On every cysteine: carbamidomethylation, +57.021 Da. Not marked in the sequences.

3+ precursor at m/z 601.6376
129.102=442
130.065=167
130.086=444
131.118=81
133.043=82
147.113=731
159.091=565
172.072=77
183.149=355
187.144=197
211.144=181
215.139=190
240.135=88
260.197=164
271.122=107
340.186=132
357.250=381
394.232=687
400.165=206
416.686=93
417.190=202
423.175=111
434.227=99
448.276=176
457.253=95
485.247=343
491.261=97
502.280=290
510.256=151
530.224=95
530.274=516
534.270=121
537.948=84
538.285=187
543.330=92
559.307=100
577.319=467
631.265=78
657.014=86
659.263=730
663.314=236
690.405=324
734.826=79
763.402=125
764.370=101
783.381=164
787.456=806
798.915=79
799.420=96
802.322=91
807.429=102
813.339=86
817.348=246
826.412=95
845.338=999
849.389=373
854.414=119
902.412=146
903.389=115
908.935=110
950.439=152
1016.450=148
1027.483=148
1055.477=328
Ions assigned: 147.113: y1 +K; 260.197: y2 +I; 448.276: y4 +ST; 577.319: y5 +E; 690.405: y6 +I; 787.456: y7 +P; 394.232: y7^2+; 215.139: b2 +IT; 902.412: b8; 1016.450: b9 +N; 129.102: y1-H2O; 130.086: y1-NH3; 559.307: y5-H2O; 187.144: a2; 340.186: PIE internal
Peptide: ITEKDEEGNPIESTIK
Reliability: 99%
Intensity explained: 35%
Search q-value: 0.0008
Protein match: Conserved oligomeric Golgi complex subunit 1 (LOC113503349, A0A7E5WK17)
Taxon: Trichoplusia ni
Neutral mass: 1801.891 Da

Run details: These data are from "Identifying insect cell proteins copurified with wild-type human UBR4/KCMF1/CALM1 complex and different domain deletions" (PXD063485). This sample is of Trichoplusia ni origin. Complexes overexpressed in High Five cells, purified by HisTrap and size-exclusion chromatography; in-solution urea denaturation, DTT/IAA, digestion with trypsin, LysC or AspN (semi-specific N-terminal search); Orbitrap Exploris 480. Conditions of this sample: strain: High Five cells; material: purified recombinant human UBR4/KCMF1/CALM1 complex with copurified insect proteins; extract: HisTrap affinity and size-exclusion purification. Protease: trypsin. Spectra from Orbitrap Exploris 480, fragmentation method HCD.